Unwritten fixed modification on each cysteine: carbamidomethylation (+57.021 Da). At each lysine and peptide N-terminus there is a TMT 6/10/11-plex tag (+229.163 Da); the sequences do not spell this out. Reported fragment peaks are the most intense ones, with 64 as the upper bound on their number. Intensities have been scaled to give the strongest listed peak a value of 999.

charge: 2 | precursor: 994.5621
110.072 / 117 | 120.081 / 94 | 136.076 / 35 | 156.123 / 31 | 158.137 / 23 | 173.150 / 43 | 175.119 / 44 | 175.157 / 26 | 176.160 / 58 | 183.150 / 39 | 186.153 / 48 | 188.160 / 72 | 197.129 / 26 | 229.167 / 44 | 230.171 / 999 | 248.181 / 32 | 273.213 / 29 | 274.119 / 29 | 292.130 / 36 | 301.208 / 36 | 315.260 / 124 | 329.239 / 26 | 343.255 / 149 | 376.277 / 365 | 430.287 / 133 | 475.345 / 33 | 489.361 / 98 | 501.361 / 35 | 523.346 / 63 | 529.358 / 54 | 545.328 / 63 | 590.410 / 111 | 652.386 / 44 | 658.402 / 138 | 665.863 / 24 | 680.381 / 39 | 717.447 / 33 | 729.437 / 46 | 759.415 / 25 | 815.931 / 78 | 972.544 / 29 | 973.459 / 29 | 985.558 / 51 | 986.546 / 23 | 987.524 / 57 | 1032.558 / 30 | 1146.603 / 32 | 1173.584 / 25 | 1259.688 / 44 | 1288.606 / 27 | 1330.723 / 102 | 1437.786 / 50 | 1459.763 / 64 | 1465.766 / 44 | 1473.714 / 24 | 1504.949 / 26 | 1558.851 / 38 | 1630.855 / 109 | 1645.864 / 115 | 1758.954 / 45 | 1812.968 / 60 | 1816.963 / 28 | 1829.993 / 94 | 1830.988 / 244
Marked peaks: 376.277 = y1+ +K | 523.346 = y2+ +F | 1032.558 = y7+ | 1146.603 = y8+ +N | 1259.688 = y9+ +L | 1330.723 = y10+ +A | 665.863 = y10++ | 1459.763 = y11+ +E | 1558.851 = y12+ +V | 1645.864 = y13+ +S | 343.255 = b1+ +L | 430.287 = b2+ +S | 529.358 = b3+ +V | 658.402 = b4+ +E | 729.437 = b5+ +A | 1465.766 = b12+ | 315.260 = a1+ | 501.361 = a3+ | 1437.786 = a12+ | 985.558 = p-H2O++ | 120.081 = F immonium | 230.171 = intact tag
Leading candidate: LSVEALNSLTGEFK and a sodium ion in place of a proton (+21.982 Da), position not fixed by the fragments
Match probability: 90%
Species: Mus musculus
Neutral mass: 1987.110 Da

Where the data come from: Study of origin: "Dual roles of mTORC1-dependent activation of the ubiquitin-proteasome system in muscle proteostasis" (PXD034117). Biological source: Mus musculus. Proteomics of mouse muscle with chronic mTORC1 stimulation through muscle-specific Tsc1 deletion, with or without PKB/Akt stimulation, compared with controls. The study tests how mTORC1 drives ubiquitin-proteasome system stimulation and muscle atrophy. Recorded for this sample: material: skeletal muscle. The sample was digested using trypsin. MS/MS acquired on Q Exactive HF.